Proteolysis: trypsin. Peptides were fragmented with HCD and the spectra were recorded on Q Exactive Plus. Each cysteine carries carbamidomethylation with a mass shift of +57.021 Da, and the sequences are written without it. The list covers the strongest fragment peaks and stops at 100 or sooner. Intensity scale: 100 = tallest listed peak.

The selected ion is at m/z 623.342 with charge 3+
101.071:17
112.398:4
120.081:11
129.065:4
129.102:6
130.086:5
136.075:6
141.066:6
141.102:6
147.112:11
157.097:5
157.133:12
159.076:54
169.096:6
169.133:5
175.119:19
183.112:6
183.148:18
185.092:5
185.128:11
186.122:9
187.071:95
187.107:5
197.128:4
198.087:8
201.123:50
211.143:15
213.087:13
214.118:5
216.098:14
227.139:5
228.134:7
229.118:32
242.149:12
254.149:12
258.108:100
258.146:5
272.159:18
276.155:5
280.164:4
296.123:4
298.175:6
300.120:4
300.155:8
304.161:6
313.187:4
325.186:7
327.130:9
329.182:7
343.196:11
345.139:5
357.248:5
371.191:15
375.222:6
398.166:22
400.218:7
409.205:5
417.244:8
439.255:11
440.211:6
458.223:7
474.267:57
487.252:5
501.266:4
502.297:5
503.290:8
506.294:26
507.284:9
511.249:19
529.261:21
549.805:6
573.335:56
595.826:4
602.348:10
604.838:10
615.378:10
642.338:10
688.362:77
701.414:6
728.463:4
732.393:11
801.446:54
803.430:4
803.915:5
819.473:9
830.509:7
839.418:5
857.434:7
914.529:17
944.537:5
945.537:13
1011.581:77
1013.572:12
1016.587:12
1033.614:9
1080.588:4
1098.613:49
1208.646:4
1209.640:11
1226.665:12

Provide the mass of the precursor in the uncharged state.
1867.004 Da, found by subtracting 1.00728 from the m/z and multiplying the difference by 3.

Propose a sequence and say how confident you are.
{"DAALSAIQSPLLDVGIER": "99%"}

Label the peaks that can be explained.
b3 (258.108), b2 (187.071), y9 (1011.581), y6 (688.362), y4 (474.267), y5 (573.335), a2 (159.076), y7 (801.446), internal-LS (201.123), y10 (1098.613), internal-LD (229.118), y9++ (506.294), b6 (529.261), y1 (175.119), b6-H2O (511.249), internal-ALS (272.159), internal-PL-CO (183.148), y8 (914.529), imm(Q) (101.071), internal-PL (211.143), b4 (371.191), internal-QS (216.098), y11 (1226.665), internal-ALS-H2O (254.149), internal-IQ (242.149), internal-AL-CO (157.133), internal-AL (185.128), y11-NH3 (1209.640), a4 (343.196), internal-PLLD (439.255), y11-H2O++ (604.838), b7 (642.338), y3 (417.244), internal-QS-H2O (198.087), internal-GIE (300.155), b5 (458.223), internal-IQS (329.182), y3-NH3 (400.218), b9 (857.434), y10++ (549.805), b5-H2O (440.211), internal-SPL (298.175), internal-VG-CO (129.102), y2 (304.161), internal-LS-H2O (183.112), b9-H2O (839.418), internal-VG (157.097), internal-SP (185.092), internal-AIQ (313.187), a6 (501.266), internal-SPL-H2O (280.164)

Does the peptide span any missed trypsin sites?
None present.